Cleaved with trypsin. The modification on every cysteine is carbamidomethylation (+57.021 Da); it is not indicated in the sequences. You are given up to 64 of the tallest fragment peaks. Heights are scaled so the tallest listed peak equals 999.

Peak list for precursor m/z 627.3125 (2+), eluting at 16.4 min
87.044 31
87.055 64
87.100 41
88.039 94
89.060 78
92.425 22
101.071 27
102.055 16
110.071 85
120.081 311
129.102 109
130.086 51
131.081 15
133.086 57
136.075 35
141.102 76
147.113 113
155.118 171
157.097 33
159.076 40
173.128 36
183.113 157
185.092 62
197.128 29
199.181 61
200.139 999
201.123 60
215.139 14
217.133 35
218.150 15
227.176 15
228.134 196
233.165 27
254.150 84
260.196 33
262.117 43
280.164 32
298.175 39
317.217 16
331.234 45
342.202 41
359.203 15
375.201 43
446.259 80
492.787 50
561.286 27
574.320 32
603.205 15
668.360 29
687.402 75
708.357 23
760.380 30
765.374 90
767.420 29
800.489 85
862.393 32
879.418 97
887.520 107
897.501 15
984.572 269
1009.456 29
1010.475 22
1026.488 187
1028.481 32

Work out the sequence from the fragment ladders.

The precursor ion (m/z 627.3125, charge 2+) has a neutral mass of 1252.610 Da.

y ladder, starting at 19.018 for water plus a proton, read from the C-terminus:
y1 147.113: +128.095 = K
y2 260.196: +113.083 = L/I
y3 331.234: +71.038 = A
y4 446.259: +115.025 = D
y5 561.286: +115.027 = D
y6 708.357: +147.071 = F
y7 765.374: +57.017 = G
y8 879.418: +114.044 = N
y9 1026.488: +147.070 = F
Step from the last y ion to MH+: 227.13 = tentatively A + R, or L/I + N, or Q + V, order unknown

Beginning at a proton (1.007), read the b ions from the N-terminus:
b2 228.134: +227.127 = tentatively A + R, or L/I + N, or Q + V, order unknown
b3 375.201: +147.067 = F

Together the steps give [gap 227.127]FNGFDDALK, with each open stretch written as its mass. Leu and Ile weigh the same, so both are written L.

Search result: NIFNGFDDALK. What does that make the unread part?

NI weighs 227.127, for the gap of 227.127.
The peptide's calculated mass is 1252.609 Da.

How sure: 99%
Fragment ions:
147.113,y_1
260.196,y_2
331.234,y_3
446.259,y_4
561.286,y_5
708.357,y_6
765.374,y_7
879.418,y_8
1026.488,y_9
228.134,b_2
375.201,b_3
129.102,y_1-H2O
130.086,y_1-NH3
862.393,y_8-NH3
1009.456,y_9-NH3
87.055,a_1
200.139,a_2
262.117,internal FN
88.039,Imm-D
120.081,Imm-F